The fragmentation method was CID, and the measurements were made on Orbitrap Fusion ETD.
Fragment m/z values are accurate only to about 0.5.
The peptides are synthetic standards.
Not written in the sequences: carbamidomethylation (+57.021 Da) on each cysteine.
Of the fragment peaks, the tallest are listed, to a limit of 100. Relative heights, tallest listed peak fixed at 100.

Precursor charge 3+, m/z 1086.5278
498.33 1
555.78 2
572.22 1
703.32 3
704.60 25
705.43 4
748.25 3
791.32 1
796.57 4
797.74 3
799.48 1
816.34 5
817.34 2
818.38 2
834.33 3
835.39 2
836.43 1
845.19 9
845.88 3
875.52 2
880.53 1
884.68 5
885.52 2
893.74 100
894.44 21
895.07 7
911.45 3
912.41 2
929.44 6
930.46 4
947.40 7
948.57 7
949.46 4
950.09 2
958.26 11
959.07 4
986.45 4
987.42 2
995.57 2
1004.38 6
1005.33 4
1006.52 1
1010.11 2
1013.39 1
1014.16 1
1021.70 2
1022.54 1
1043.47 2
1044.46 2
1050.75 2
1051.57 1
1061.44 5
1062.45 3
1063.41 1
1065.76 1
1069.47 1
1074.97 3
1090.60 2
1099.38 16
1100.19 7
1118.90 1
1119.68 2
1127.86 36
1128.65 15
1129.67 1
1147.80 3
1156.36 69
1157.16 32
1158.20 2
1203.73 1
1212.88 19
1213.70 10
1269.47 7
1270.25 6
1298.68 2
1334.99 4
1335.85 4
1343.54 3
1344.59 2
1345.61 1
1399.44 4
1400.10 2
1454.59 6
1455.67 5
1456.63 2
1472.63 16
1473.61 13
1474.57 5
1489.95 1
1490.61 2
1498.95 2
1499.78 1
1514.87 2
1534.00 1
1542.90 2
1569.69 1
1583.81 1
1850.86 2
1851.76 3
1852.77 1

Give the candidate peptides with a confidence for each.
- ETTEEMLLGGPGQEPPPSPSLDDYVRSISR (secure, 99%)

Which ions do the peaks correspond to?
b6-H2O	703.32
y12++	704.60
y14++	796.57
b7-H2O	816.34
b7-H2O isotope	817.34
b7	834.33
b7 isotope	835.39
y15++	845.19
y16++	893.74
b8-H2O	929.44
b8-H2O isotope	930.46
b8	947.40
y17++	958.26
b9-H2O	986.45
b9-H2O isotope	987.42
b9	1004.38
b9 isotope	1005.33
y19++	1050.75
b10	1061.44
b10 isotope	1062.45
y20++	1099.38
y21++	1127.86
y22++	1156.36
y23++	1212.88
y25++	1334.99
b13	1343.54
b13 isotope	1344.59
y26++	1399.44
b14	1472.63
b14 isotope	1473.61
b28++	1498.95

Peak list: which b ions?
b7, b8, b9, b10, b13, b14 and b28.

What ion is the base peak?
Ion y16++ is the peak at m/z 893.74: the last 16 residues (PPPSPSLDDYVRSISR), charge 2+.